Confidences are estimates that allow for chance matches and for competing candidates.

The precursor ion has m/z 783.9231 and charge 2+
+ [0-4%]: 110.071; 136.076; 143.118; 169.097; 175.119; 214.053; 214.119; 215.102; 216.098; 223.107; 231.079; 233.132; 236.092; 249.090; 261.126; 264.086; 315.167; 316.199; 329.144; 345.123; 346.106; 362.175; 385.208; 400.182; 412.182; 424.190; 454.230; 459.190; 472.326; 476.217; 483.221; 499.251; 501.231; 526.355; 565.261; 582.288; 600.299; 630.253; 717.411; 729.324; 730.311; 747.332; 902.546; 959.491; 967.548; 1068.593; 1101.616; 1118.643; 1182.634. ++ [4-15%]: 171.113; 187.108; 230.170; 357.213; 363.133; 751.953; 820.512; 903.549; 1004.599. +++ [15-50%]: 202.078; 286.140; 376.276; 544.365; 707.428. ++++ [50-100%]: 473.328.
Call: VADVNTM[+15.9949]IYAPK[+229.1629]
Confidence: very strong, 99%
Alternatives: none
PTMs: oxidation on M7 and a TMT 6/10/11-plex tag on K12
Formula: C67[13C]4H116N15[15N]O21S
Precursor mass error: -0.6 ppm
Explained intensity: 85%
Bond coverage: 10 of 11
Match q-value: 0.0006
Precursor neutral mass: 1565.832 Da
Marked peaks: 136.076 (imm. Y), 143.118 (a2), 169.097 (internal AP), 171.113 (b2), 187.108 (internal DV-CO), 214.119 (internal VN), 215.102 (internal DV), 216.098 (internal NT), 230.170 (tag ion), 231.079 (internal TM[+15.9949]-H2O), 233.132 (internal M[+15.9949]I-CO), 249.090 (internal TM[+15.9949]), 261.126 (internal M[+15.9949]I), 286.140 (b3), 315.167 (internal VNT), 329.144 (internal DVN), 345.123 (internal NTM[+15.9949]-H2O), 357.213 (a4), 362.175 (internal TM[+15.9949]I), 363.133 (internal NTM[+15.9949]), 376.276 (y1), 385.208 (b4), 400.182 (internal ADVN), 424.190 (internal M[+15.9949]IY), 473.328 (y2), 476.217 (internal NTM[+15.9949]I), 499.251 (b5), 526.355 (y3-H2O), 544.365 (y3), 582.288 (b6-H2O), 600.299 (b6), 707.428 (y4), 729.324 (b7-H2O), 730.311 (b7-NH3), 747.332 (b7), 820.512 (y5), 903.549 (y6-CH4SO), 967.548 (y6), 1004.599 (y7-CH4SO), 1068.593 (y7), 1118.643 (y8-CH4SO), 1182.634 (y8)

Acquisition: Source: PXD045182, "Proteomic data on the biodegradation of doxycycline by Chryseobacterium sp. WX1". The sample was taken from Chryseobacterium sp. P567. The protease used was trypsin. Acquisition: HCD on Orbitrap Exploris 480.